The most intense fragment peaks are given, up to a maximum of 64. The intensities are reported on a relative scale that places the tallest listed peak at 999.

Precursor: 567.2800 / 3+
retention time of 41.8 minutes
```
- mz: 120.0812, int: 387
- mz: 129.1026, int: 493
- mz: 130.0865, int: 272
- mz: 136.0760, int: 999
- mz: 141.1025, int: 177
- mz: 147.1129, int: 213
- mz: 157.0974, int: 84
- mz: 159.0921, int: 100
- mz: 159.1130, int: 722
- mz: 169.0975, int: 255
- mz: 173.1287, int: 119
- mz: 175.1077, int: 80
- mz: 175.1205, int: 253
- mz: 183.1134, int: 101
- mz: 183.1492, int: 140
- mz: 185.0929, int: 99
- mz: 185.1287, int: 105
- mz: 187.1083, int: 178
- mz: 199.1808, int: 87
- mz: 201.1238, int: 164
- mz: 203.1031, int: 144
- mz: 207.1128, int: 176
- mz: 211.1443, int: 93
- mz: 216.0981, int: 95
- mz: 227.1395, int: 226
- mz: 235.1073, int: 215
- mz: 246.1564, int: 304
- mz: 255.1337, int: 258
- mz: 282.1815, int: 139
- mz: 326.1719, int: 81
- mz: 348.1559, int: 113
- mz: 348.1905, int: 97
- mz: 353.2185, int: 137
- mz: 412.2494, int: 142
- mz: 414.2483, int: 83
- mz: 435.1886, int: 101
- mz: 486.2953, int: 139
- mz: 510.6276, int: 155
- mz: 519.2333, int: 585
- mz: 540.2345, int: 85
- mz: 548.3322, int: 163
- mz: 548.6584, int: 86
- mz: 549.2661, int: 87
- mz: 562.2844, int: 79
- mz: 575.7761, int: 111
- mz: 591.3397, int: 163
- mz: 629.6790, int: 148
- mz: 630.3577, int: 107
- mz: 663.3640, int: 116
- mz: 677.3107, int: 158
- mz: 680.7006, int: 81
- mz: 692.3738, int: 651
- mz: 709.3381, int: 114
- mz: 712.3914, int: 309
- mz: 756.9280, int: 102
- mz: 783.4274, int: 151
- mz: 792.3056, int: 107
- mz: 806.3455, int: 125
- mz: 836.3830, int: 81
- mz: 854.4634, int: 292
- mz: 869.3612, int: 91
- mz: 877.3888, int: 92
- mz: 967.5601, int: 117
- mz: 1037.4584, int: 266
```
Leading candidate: TTYALLPAC[Carbamidomethyl]GPHGDAR
Confidence in the match: 0.90
Modifications: carbamidomethylation on C9; Calculated mass: 1698.8148 Da; Explained intensity: 29%; Cleavages seen: 7 of 15; Protein: NAC-alpha domain-containing protein 1 (NACAD, O15069)
Fragment annotation:
```
- mz: 120.0812, int: 387 none
- mz: 129.1026, int: 493 none
- mz: 130.0865, int: 272 none
- mz: 136.0760, int: 999 Y immonium
- mz: 141.1025, int: 177 none
- mz: 147.1129, int: 213 none
- mz: 157.0974, int: 84 none
- mz: 159.0921, int: 100 none
- mz: 159.1130, int: 722 none
- mz: 169.0975, int: 255 none
- mz: 173.1287, int: 119 none
- mz: 175.1077, int: 80 a2
- mz: 175.1205, int: 253 y1
- mz: 183.1134, int: 101 none
- mz: 183.1492, int: 140 none
- mz: 185.0929, int: 99 b2-H2O
- mz: 185.1287, int: 105 none
- mz: 187.1083, int: 178 none
- mz: 199.1808, int: 87 none
- mz: 201.1238, int: 164 none
- mz: 203.1031, int: 144 b2
- mz: 207.1128, int: 176 none
- mz: 211.1443, int: 93 none
- mz: 216.0981, int: 95 none
- mz: 227.1395, int: 226 none
- mz: 235.1073, int: 215 none
- mz: 246.1564, int: 304 y2
- mz: 255.1337, int: 258 none
- mz: 282.1815, int: 139 int(LPA)
- mz: 326.1719, int: 81 none
- mz: 348.1559, int: 113 b3-H2O
- mz: 348.1905, int: 97 int(YAL)
- mz: 353.2185, int: 137 none
- mz: 412.2494, int: 142 none
- mz: 414.2483, int: 83 none
- mz: 435.1886, int: 101 y8(2+)
- mz: 486.2953, int: 139 none
- mz: 510.6276, int: 155 none
- mz: 519.2333, int: 585 y10(2+)
- mz: 540.2345, int: 85 none
- mz: 548.3322, int: 163 none
- mz: 548.6584, int: 86 none
- mz: 549.2661, int: 87 none
- mz: 562.2844, int: 79 none
- mz: 575.7761, int: 111 y11(2+)
- mz: 591.3397, int: 163 none
- mz: 629.6790, int: 148 none
- mz: 630.3577, int: 107 none
- mz: 663.3640, int: 116 none
- mz: 677.3107, int: 158 none
- mz: 680.7006, int: 81 none
- mz: 692.3738, int: 651 none
- mz: 709.3381, int: 114 y7
- mz: 712.3914, int: 309 none
- mz: 756.9280, int: 102 none
- mz: 783.4274, int: 151 none
- mz: 792.3056, int: 107 none
- mz: 806.3455, int: 125 none
- mz: 836.3830, int: 81 none
- mz: 854.4634, int: 292 none
- mz: 869.3612, int: 91 y8
- mz: 877.3888, int: 92 none
- mz: 967.5601, int: 117 none
- mz: 1037.4584, int: 266 y10
```

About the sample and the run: The study covers Homo sapiens and Mus musculus. Sample conditions: strain: hiPSC-derived induced neurons; material: induced neurons; time: 3 weeks; extract: postsynaptic density fraction. The protease used was trypsin. Data were collected with HCD fragmentation on Q Exactive.